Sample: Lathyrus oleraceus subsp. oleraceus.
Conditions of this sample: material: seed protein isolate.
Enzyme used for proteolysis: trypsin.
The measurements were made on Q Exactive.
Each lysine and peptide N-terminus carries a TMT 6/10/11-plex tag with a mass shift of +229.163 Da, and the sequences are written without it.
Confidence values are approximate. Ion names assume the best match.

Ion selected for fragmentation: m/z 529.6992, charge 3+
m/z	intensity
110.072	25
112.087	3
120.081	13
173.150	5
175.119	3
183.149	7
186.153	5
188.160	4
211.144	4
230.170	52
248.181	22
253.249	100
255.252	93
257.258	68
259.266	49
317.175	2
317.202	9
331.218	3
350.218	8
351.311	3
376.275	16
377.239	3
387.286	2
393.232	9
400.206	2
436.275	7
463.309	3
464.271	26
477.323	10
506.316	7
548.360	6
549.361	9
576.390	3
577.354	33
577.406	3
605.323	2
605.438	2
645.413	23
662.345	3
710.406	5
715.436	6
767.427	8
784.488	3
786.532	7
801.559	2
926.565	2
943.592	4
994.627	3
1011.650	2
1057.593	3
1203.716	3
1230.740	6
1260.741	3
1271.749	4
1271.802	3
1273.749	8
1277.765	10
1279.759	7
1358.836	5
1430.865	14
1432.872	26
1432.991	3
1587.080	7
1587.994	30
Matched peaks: y1 +K = 376.275, y2 +S = 463.309, y3 +L = 576.390, y5 +PI = 786.532, b1 +T = 331.218, b3 +LK = 801.559, parent = 1587.080, whole tag = 230.170
Possible sequences:
1. TLKPILSK (0.90)
PTMs: only the fixed ones; Molecular formula: C66[13C]12H138N13[15N]3O17; Calculated monoisotopic mass: 1586.0739 Da; Precursor mass error: +1.1 ppm; Matched intensity: 11%; Backbone bonds with an ion: 5 of 7; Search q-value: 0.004; Protein: Thioredoxin reductase (KIW84_062791, A0A9D4W9B3); Protein positions: 450-457; Taxon: Pisum sativum; Observed mass: 1586.076 Da
Probably co-isolated: SFLPIRPATK [z=3] - b2 = 464.271, y2 = 477.323, y3 = 548.360, b3 = 577.354, y4 = 645.413, b6 = 943.592, y7 = 1011.650, y9 = 1271.802